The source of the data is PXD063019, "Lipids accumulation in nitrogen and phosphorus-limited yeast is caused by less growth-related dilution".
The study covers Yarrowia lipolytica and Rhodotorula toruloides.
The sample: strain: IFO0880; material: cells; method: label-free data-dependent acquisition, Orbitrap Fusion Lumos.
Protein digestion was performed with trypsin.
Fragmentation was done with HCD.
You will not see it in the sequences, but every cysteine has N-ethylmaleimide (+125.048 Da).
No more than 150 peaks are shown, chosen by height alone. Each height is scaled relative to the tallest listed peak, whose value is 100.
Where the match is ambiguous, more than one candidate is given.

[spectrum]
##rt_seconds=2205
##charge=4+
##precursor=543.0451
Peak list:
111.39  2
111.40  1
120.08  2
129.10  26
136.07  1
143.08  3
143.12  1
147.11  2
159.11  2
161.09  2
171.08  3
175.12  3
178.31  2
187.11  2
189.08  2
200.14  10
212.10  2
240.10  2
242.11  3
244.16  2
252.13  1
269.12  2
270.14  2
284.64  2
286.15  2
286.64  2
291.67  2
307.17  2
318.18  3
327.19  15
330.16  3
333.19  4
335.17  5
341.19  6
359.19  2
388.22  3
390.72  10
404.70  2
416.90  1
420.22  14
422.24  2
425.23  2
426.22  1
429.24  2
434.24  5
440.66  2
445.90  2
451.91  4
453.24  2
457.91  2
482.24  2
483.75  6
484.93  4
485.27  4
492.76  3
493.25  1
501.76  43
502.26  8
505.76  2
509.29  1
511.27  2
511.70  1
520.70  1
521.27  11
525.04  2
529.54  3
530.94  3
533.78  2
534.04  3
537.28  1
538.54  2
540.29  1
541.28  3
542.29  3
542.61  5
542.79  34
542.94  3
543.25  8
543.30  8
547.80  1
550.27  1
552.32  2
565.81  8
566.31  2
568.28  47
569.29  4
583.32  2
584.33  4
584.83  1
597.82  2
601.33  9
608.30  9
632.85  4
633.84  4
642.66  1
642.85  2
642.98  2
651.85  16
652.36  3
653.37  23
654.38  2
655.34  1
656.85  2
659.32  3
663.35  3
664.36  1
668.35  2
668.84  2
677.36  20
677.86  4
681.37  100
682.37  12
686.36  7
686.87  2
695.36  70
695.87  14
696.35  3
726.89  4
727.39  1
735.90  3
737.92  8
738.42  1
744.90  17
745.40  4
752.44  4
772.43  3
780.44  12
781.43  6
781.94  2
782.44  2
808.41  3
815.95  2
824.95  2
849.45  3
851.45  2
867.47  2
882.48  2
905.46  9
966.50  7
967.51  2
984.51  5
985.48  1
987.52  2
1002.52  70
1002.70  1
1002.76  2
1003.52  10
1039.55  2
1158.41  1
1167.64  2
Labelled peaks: y1 175.12, y3 333.19, y4 420.22, y5 521.27, y6 608.30, y8 808.41, y9 905.46, y9^2+ 453.24, y10 1002.52, y10^2+ 501.76, y11^2+ 565.81, y12^2+ 601.33, y13^2+ 651.85, y14^2+ 695.36, y15^2+ 744.90, b2 286.15, b6 568.28, b6^2+ 284.64, b7 681.37, b7^2+ 341.19, b8 780.44, b8^2+ 390.72, b9 867.47, b9^2+ 434.24, b11 1039.55, b12 1167.64, b12^2+ 584.33, b13^2+ 632.85, b13^3+ 422.24, b15^2+ 737.92, b17^2+ 824.95, y5-H2O^2+ 252.13, y10-H2O 984.51, y10-H2O^2+ 492.76, y13-H2O^2+ 642.85, y14-H2O^2+ 686.36, y15-H2O^2+ 735.90, b2-NH3 269.12, b5-H2O 493.25, b6-H2O 550.27, b7-H2O 663.35, b9-H2O 849.45, b9-H2O^2+ 425.23, b11-H2O^2+ 511.27, b16-H2O^2+ 772.43, b17-H2O^2+ 815.95, a6 540.29, a7 653.37, a8 752.44, precursor-H2O^4+ 538.54, int VS-CO 159.11, int ST-CO 161.09, int ST-H2O 171.08, int VS 187.11, int ST 189.08, int AK 200.14, int VSTA 359.19, int STAK 388.22, y10^2+ 13C 502.26, y11^2+ 13C 566.31, b6 13C 569.29, y13^2+ 13C 652.36, a7 13C 654.38, b7-H2O 13C 664.36, b7 13C 682.37, y14-H2O^2+ 13C 686.87, y14^2+ 13C 695.87, b15^2+ 13C 738.42, y15^2+ 13C 745.40, b8 13C 781.43, b8 13C2 782.44, y10 13C 1003.52
Top candidate: ERPAGGIVSTAKPPLSSTSSAR (almost certain, 99%)
PTMs: none; Calculated monoisotopic mass: 2168.1549 Da; Precursor mass error: -1.7 ppm; Bonds covered: 16 of 21; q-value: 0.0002; Source protein: BY PROTMAP: gi|647401328|emb|CDR47500.1| RHTO0S14e04324g1_1 [Rhodosporidium toruloides] (FGENESH: predicted gene_2.675, A0A0K3CAS6); Location: 254-275; Organism: Rhodotorula toruloides; Observed mass: 2168.151 Da